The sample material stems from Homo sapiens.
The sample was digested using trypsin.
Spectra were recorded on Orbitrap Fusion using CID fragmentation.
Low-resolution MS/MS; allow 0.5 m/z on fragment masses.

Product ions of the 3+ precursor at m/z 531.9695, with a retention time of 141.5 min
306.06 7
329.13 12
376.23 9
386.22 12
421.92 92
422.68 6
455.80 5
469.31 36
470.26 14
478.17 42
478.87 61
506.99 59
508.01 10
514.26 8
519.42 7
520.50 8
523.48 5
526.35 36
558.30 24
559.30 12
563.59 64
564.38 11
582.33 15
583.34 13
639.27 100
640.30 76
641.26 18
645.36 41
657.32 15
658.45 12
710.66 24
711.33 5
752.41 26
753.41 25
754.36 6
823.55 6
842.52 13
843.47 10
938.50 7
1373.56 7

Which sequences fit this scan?
[TMT6plex]-SAAVVNAIGLYMR
Match probability: 0.99

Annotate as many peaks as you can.
306.06 (y2); 582.33 (y4); 752.41 (y6); 823.55 (y7); 558.30 (b4); 657.32 (b5); 329.13 (b5²⁺); 386.22 (b6²⁺); 842.52 (b7); 421.92 (b7²⁺); 478.17 (b8²⁺); 506.99 (b9²⁺); 563.59 (b10²⁺); 645.36 (b11²⁺); 710.66 (b12²⁺); 938.50 (b8-NH3); 469.31 (y3 or y8²⁺); 639.27 (y5 or y12²⁺); 526.35 (precursor-H2O³⁺); 559.30 (b4 iso1)

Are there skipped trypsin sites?
Missed sites: 0.

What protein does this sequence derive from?
Rho guanine nucleotide exchange factor 1 (ARHGEF1, Q92888), residues 215 to 227.

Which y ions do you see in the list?
y2, y4, y6 and y7.

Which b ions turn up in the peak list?
b4, b5, b6, b7, b8, b9, b10, b11 and b12.